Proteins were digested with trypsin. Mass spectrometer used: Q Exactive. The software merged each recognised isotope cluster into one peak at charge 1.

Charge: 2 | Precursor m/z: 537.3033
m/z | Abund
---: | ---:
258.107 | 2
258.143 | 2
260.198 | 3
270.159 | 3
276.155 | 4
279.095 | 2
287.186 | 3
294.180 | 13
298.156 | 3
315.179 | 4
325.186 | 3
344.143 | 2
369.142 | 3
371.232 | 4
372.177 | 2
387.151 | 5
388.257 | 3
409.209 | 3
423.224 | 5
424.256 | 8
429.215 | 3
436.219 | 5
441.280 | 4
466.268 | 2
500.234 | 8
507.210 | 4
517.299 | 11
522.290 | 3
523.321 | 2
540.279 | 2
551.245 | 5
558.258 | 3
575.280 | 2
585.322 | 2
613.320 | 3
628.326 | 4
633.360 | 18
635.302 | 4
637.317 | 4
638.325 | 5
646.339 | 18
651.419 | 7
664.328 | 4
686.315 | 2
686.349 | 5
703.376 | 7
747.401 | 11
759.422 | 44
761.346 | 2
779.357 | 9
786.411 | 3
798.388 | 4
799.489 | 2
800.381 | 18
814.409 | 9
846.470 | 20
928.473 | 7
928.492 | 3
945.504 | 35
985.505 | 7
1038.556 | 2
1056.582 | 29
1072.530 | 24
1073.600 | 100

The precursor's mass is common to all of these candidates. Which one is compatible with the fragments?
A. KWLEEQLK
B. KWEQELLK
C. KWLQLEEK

Answer: A
Totals of matched b and y ions: 9 for A, 5 for B and 5 for C.

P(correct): 99%
Marked peaks: 260.198: y(2) | 287.186: a(2) | 298.156: b(2)-17 | 315.179: b(2) | 369.142: internal-EEQ-18 | 371.232: y(3)-17 | 372.177: internal-LEE | 387.151: internal-EEQ | 388.257: y(3) | 429.215: internal-WLE | 500.234: internal-LEEQ | 517.299: y(4) | 540.279: b(4)-17 | 558.258: internal-WLEE | 628.326: y(5)-18 | 646.339: y(5) | 686.349: b(5) | 759.422: y(6) | 786.411: a(6) | 814.409: b(6) | 928.473: y(7)-17 | 945.504: y(7) | 1073.600: precursor